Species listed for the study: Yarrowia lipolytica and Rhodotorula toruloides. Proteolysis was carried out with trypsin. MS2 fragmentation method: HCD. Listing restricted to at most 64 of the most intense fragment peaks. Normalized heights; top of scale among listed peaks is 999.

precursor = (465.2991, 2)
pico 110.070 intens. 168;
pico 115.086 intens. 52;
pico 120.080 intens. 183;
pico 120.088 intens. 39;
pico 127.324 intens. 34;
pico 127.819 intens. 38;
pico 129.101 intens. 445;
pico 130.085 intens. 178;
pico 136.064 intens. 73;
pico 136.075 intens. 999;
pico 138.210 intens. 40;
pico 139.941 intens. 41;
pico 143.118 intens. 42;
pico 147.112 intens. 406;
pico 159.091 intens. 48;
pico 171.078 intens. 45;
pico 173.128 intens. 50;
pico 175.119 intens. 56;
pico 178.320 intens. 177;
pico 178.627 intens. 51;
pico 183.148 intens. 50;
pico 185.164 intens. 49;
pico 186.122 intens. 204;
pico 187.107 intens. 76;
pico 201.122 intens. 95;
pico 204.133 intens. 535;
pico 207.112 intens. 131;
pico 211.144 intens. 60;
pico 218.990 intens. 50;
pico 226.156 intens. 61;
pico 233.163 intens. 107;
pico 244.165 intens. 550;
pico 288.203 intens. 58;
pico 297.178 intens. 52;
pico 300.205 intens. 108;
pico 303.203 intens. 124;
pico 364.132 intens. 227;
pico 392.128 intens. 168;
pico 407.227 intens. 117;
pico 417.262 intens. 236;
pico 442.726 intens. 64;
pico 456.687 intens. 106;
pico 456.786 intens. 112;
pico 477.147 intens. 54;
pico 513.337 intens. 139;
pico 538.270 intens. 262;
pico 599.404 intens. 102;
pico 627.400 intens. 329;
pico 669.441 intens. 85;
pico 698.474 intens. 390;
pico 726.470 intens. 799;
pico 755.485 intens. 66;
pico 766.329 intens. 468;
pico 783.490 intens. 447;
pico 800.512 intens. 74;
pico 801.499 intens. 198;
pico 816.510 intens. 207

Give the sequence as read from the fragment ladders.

In neutral form, the 2+ precursor at m/z 465.2991 has a mass of 928.584 Da.

From a start of water plus a proton (19.018), the y ions read from the C-terminal end:
y1 147.112: +128.094 = K
y2 204.133: +57.021 = G
y3 303.203: +99.070 = V
y5 513.337: +210.134 = maybe L/I + P; order not shown
y6 669.441: +156.104 = R
y7 816.510: +147.069 = F
Spacing between the final y ion and MH+: 113.08 = L/I

Here is the b series, read from the N-terminus and starting from a proton (1.007):
b 417.262: +416.255 = residues left unassigned
b 627.400: +210.138 = maybe L/I + P; order not shown
b 726.470: +99.070 = V
b 783.490: +57.020 = G
Taking water and the last b ion from MH+ leaves 128.09 = K

Reading, N- to C-terminus: LFR[210.138]VGK (unresolved stretches are given as masses). Leu and Ile weigh the same, so both are written L.

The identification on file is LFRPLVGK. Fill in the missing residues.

- PL: calculated 210.137, observed 210.138
Whole peptide: calculated 928.586 Da, measured 928.584.

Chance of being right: 99%
Labelled peaks:
120.080,immonium F
129.101,y(1)-18
130.085,y(1)-17
147.112,y(1)
186.122,y(2)-18
187.107,y(2)-17
204.133,y(2)
233.163,a(2)
303.203,y(3)
417.262,b(3)
456.786,precursor-17^2
513.337,y(5)
599.404,a(5)
627.400,b(5)
669.441,y(6)
698.474,a(6)
726.470,b(6)
783.490,b(7)
816.510,y(7)